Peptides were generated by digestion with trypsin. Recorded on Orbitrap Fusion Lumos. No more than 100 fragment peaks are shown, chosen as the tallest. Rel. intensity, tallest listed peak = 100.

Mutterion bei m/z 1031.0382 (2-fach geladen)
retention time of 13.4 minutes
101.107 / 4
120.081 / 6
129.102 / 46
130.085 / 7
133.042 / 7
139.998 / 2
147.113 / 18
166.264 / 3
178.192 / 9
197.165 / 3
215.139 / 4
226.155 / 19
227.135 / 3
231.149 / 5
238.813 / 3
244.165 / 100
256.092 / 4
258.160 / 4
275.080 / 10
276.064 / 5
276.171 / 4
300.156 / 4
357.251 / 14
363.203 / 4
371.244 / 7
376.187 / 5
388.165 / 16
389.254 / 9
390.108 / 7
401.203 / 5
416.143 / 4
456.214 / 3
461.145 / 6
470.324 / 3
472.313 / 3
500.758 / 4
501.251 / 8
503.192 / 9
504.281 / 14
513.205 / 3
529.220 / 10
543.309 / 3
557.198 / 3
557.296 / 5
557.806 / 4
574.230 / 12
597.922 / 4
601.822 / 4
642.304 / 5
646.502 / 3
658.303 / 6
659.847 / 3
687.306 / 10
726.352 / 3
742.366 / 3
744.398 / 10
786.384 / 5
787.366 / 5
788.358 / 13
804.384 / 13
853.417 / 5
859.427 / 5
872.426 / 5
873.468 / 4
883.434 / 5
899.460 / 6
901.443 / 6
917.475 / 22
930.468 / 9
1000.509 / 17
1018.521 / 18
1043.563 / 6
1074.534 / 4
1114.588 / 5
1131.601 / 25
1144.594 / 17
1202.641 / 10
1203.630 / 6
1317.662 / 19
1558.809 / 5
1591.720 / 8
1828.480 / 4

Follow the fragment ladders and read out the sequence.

The precursor, m/z 1031.0382 with charge state 2+, has neutral mass 2060.062 Da.

y ladder as read from the C-terminus, with water plus a proton (19.018) as the base:
y1 147.113: +128.095 = K
y2 244.165: +97.052 = P
y3 357.251: +113.086 = L/I
y4 470.324: +113.073 = L/I
y6 744.398: +274.074 = a gap that could be C(+57.02) + N
y7 859.427: +115.029 = D
y8 930.468: +71.041 = A
y9 1043.563: +113.095 = L/I
y10 1144.594: +101.031 = T
Between the last y ion and the whole peptide (MH+): 916.48 = residues not identified by this step

b series, N-terminal end first, starting from the mass of a proton (1.007):
b2 276.171: +275.164 = a gap that could be F + K
b3 389.254: +113.083 = L/I
b4 504.281: +115.027 = D
b(n) 804.384: +300.103 = a gap that could be H + Y, or N + W
b(n) 917.475: +113.091 = L/I
b(n) 1018.521: +101.046 = T
b(n) 1131.601: +113.080 = L/I
b(n) 1202.641: +71.040 = A
b(n) 1317.662: +115.021 = D
b(n) 1591.720: +274.058 = a gap that could be C(+57.02) + N

From these steps alone: <275.164>LD<300.103>LTLAD<274.058>LLPK. Mass does not tell L from I, so L stands for either.

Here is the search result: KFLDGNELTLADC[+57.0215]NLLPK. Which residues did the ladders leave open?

275.164 Da is KF, whose residues add up to 275.163.
300.103 Da is GNE, whose residues add up to 300.107.
274.058 Da is C[+57.0215]N, whose residues add up to 274.074.
Whole peptide: calculated 2060.061 Da, measured 2060.062.

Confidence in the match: 99%
Fragment matches:
m/z 147.113: y1+
m/z 244.165: y2+
m/z 357.251: y3+
m/z 470.324: y4+
m/z 744.398: y6+
m/z 859.427: y7+
m/z 930.468: y8+
m/z 1043.563: y9+
m/z 1144.594: y10+
m/z 276.171: b2+
m/z 389.254: b3+
m/z 504.281: b4+
m/z 804.384: b7+
m/z 917.475: b8+
m/z 1018.521: b9+
m/z 1131.601: b10+
m/z 1202.641: b11+
m/z 601.822: b11++
m/z 1317.662: b12+
m/z 1591.720: b14+
m/z 129.102: y1-H2O+
m/z 130.085: y1-NH3+
m/z 226.155: y2-H2O+
m/z 227.135: y2-NH3+
m/z 742.366: y13-NH3++
m/z 258.160: b2-H2O+
m/z 371.244: b3-H2O+
m/z 786.384: b7-H2O+
m/z 787.366: b7-NH3+
m/z 899.460: b8-H2O+
m/z 1000.509: b9-H2O+
m/z 500.758: b9-H2O++
m/z 501.251: b9-NH3++
m/z 1114.588: b10-NH3+
m/z 557.296: b10-H2O++
m/z 101.107: a1+
m/z 215.139: internal LT
m/z 275.080: internal C[+57.0215]N
m/z 276.064: internal DC[+57.0215]
m/z 300.156: internal LAD
m/z 376.187: internal FLD
m/z 388.165: internal C[+57.0215]NL
m/z 390.108: internal DC[+57.0215]N
m/z 401.203: internal TLAD
m/z 416.143: internal DGNE
m/z 461.145: internal ADC[+57.0215]N
m/z 503.192: internal DC[+57.0215]NL
m/z 120.081: Imm-F
m/z 133.042: Imm-C(cam)